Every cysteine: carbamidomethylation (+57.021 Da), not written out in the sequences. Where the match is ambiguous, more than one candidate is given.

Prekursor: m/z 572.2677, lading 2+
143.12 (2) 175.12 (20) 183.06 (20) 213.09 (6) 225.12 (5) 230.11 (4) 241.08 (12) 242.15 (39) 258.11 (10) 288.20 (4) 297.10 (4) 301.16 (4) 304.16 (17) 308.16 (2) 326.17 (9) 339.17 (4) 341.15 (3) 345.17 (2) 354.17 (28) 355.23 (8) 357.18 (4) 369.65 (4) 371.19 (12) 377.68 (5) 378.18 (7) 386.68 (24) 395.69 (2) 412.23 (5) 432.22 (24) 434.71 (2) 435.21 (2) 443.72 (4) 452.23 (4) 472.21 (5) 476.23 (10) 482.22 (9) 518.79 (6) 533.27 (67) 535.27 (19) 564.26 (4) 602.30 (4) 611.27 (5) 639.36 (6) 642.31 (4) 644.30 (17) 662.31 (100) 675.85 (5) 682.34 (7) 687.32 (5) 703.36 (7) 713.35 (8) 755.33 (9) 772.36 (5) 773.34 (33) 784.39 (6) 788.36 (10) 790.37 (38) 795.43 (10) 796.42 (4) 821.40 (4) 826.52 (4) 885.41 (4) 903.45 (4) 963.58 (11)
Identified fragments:
mz,ion
175.12,y1 +R
304.16,y2 +E
432.22,y3 +Q
533.27,y4 +T
662.31,y5 +E
790.37,y6 +Q
395.69,y6 2+
903.45,y7 +L
452.23,y7 2+
241.08,b2 +[Gln->pyro-Glu]-QE
354.17,b3 +L
482.22,b4 +Q
611.27,b5 +E
644.30,y5-H2O
772.36,y6-H2O
773.34,y6-NH3
386.68,y6-H2O 2+
443.72,y7-NH3 2+
213.09,a2
326.17,a3
230.11,internal TQ
242.15,internal LQ
258.11,internal QE
371.19,internal ELQ
Sequence: [Gln->pyro-Glu]-QELQETQER
Probability: 0.99
PTMs: cyclisation to pyroglutamate on the N-terminus
Calculated monoisotopic mass: 1142.5204 Da
Mass error: +0.4 ppm
Intensity explained: 68%
Protein: Golgin subfamily A member 2 (GOLGA2, Q08379)
Protein's organism: Homo sapiens
Residues whose order the peaks leave open: Q1-E2

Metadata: The sample comes from Homo sapiens. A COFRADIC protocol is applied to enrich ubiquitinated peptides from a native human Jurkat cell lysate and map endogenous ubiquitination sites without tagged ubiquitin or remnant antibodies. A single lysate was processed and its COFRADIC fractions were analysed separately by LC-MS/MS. The sample: run type: fraction series; strain: Jurkat; material: cell lysate; extract: ubiquitinated peptides (COFRADIC enrichment); method: Q Exactive. The digest was prepared with trypsin. Peptide fragmentation: HCD.